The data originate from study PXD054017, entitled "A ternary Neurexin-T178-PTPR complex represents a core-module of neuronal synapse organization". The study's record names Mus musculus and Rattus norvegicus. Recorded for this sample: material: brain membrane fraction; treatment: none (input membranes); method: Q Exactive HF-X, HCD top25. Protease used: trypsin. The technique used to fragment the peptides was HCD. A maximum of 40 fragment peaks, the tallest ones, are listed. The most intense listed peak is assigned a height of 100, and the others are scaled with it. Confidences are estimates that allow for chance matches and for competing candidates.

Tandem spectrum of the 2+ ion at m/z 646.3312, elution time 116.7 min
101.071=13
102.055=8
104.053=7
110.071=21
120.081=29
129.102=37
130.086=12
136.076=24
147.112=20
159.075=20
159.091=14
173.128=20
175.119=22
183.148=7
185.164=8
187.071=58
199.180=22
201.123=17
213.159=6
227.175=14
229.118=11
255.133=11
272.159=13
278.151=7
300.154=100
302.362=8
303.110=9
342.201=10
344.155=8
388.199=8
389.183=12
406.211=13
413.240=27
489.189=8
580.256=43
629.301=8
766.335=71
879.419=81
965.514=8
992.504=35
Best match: DALLLWC[Propionamide]QMK
P(correct): 90%
PTMs: propionamide on C7
Chemical formula: C58H94N14O15S2
Explained intensity: 74%
Cleavages seen: 8 of 9
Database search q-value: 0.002
Precursor neutral mass: 1290.648 Da
Labelled peaks: imm(Q) (101.071), imm(M) (104.053), y1-H2O (129.102), y1-NH3 (130.086), y1 (147.112), a2 (159.075), imm(W) (159.091), b2 (187.071), int LL-CO (199.180), int LL (227.175), a3 (272.159), y2 (278.151), b3 (300.154), int C[Propionamide]Q (303.110), y3-H2O (388.199), y3-NH3 (389.183), y3 (406.211), b4 (413.240), int WC[Propionamide]Q (489.189), y4 (580.256), y5 (766.335), y6 (879.419), y7 (992.504)